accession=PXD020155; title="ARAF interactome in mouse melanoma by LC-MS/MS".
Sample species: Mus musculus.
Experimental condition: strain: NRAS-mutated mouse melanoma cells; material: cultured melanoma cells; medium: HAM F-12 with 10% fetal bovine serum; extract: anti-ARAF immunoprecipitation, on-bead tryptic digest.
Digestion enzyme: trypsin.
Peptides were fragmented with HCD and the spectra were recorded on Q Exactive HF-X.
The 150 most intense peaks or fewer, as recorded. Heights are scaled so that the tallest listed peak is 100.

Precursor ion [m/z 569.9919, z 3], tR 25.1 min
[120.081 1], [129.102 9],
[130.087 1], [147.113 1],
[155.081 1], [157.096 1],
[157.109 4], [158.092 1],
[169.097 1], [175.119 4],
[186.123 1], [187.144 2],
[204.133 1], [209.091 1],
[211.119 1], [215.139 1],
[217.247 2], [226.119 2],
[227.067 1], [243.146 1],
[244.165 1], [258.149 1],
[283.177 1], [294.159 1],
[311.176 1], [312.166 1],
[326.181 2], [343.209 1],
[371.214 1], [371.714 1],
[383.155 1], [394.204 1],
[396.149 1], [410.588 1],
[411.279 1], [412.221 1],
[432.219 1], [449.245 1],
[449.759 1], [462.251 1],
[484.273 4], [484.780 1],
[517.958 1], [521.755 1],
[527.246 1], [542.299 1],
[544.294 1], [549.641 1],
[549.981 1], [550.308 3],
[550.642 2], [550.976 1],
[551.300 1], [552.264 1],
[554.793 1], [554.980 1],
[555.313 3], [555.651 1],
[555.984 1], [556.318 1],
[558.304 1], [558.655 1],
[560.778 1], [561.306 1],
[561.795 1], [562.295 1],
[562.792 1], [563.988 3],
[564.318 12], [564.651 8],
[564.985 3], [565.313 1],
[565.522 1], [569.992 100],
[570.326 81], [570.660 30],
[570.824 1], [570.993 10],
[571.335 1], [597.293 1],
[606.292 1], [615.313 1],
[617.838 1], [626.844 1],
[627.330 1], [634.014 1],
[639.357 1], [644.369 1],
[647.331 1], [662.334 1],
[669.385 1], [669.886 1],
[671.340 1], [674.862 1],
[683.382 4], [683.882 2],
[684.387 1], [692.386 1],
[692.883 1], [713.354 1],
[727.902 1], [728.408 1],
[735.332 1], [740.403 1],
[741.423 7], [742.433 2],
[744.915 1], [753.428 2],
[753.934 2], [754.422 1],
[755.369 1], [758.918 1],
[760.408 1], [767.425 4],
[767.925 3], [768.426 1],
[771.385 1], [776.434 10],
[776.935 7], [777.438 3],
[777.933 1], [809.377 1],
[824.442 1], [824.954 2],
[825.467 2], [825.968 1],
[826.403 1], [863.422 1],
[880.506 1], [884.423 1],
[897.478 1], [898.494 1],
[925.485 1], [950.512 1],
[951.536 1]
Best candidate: RPAAATATARPSTLPAR (prob. 0.99)
PTMs: none
Error: -0.1 ppm
Matched intensity: 82%
From protein: Microtubule-associated protein 4 (Map4, P27546)
Location: 726-742
Residues the ladder does not order: A4-A7, A9-R10, S12-T13, P15-A16
Ion assignments: 569.992 (precursor(3+)), 570.326 (precursor(3+) iso1), 570.660 (precursor(3+) iso2), 564.318 (precursor-17(3+)), 570.993 (precursor(3+) iso3), 776.434 (y(16)(2+)), 564.651 (precursor-17(3+) iso1), 741.423 (y(7)), 776.935 (y(16)(2+) iso1), 175.119 (y(1)), 767.425 (b(16)(2+)), 683.382 (b(14)(2+)), 157.109 (y(1)-18), 484.273 (b(10)(2+)), 563.988 (precursor-18(3+)), 564.985 (precursor-17(3+) iso2), 777.438 (y(16)(2+) iso2), 767.925 (b(16)(2+) iso1), 550.308 (b(6)-18), 742.433 (y(7) iso1), 683.882 (b(14)(2+) iso1), 326.181 (y(3)-17), 187.144 (TL-28 internal), 768.426 (b(16)(2+) iso2), 639.357 (b(7)), 484.780 (b(10)(2+) iso1), 727.902 (y(15)(2+)), 169.097 (PA internal), 692.386 (y(14)(2+)), 626.844 (b(13)(2+)), 371.214 (y(7)(2+)), 517.958 (y(16)(3+)), 951.536 (y(9)-17), 740.403 (b(8)), 158.092 (y(1)-17), 343.209 (y(3)), 644.369 (y(6)), 617.838 (b(13)-18(2+)), 758.918 (b(16)-17(2+)), 728.408 (y(15)(2+) iso1), 880.506 (y(8)-17), 950.512 (b(10)-17), 684.387 (b(14)(2+) iso2), 692.883 (y(14)(2+) iso1), 674.862 (b(14)-17(2+)), 551.300 (b(6)-17), 215.139 (TL internal), 777.933 (y(16)(2+) iso3), 412.221 (PAAAT internal), 371.714 (y(7)(2+) iso1), 311.176 (b(7)-18(2+))